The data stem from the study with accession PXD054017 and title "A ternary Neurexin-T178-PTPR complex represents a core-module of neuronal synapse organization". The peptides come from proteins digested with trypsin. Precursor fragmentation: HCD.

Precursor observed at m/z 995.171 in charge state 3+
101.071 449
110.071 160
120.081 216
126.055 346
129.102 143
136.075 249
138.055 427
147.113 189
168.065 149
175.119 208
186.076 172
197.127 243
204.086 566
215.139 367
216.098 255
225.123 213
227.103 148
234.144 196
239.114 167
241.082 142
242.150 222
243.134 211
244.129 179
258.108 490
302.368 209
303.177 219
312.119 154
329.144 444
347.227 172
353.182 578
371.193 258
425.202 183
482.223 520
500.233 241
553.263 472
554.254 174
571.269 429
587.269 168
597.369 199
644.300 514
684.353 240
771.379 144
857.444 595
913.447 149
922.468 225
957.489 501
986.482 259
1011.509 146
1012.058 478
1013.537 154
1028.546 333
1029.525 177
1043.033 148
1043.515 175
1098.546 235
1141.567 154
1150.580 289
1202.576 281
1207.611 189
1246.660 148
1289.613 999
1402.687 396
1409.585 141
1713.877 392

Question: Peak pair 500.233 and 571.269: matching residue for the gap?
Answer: The separation is 71.036, consistent with alanine (A) at residue mass 71.037.

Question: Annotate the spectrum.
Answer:
101.071  imm. Q
110.071  imm. H
129.102  y1-H2O
147.113  y1
215.139  a2
216.098  SQ internal
225.123  b2-H2O
227.103  EP internal
234.144  y2
242.150  IQ internal
243.134  b2
258.108  QE internal
329.144  QEA internal
347.227  y3
353.182  b3-H2O
371.193  b3
482.223  b4-H2O
500.233  b4
553.263  b5-H2O
571.269  b5
597.369  y5
684.353  b6
771.379  b7
857.444  y16²⁺
913.447  y17-NH3²⁺
957.489  y9
986.482  y18²⁺
1011.509  y10-NH3
1028.546  y10
1043.033  y19²⁺
1098.546  y20-NH3²⁺
1141.567  b10
1150.580  y21²⁺
1202.576  y11
1289.613  y12
1402.687  y13
1713.877  y16

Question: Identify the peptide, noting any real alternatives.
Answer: EIQEALSQLEEPTLISC[Propionamide]AGSTDHLLSK (0.90)

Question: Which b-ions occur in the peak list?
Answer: b2, b3, b4, b5, b6, b7 and b10.

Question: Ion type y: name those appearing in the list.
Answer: y1, y2, y3, y5, y9, y10, y11, y12, y13, y16, y18, y19 and y21.